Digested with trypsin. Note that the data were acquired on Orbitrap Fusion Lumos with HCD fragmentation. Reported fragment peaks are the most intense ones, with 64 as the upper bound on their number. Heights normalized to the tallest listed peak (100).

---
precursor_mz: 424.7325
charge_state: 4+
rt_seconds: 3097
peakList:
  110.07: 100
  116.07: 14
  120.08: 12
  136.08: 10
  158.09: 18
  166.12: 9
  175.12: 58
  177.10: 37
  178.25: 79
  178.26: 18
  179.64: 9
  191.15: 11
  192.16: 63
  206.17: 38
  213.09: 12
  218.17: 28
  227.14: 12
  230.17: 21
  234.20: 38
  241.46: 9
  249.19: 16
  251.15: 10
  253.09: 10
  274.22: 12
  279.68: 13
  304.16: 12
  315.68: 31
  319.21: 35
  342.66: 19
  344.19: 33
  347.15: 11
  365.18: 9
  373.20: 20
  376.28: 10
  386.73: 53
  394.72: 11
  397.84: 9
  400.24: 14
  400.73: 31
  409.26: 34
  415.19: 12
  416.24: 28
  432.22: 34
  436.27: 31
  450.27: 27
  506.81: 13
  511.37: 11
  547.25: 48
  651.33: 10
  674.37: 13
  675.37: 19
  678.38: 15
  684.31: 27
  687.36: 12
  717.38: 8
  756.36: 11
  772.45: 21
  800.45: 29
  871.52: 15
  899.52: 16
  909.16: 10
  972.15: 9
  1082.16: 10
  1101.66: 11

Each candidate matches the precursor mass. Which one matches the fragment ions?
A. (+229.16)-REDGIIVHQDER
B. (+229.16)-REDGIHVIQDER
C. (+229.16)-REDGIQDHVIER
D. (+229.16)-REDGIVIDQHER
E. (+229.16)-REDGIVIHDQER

Answer: E
Matched b and y ions stand at 11 for A, 8 for B, 7 for C, 12 for D and 14 for E.

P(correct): 0.99
What each peak is:
* 110.07 = Imm-H
* 158.09 = y1-NH3
* 175.12 = y1
* 230.17 = cleaved tag
* 304.16 = y2
* 315.68 = b3²⁺
* 342.66 = y5²⁺
* 344.19 = b4²⁺
* 400.73 = b5²⁺
* 415.19 = y3-NH3
* 432.22 = y3
* 450.27 = b6²⁺
* 506.81 = b7²⁺
* 547.25 = y4
* 684.31 = y5
* 687.36 = b4
* 772.45 = a5
* 800.45 = b5
* 871.52 = a6
* 899.52 = b6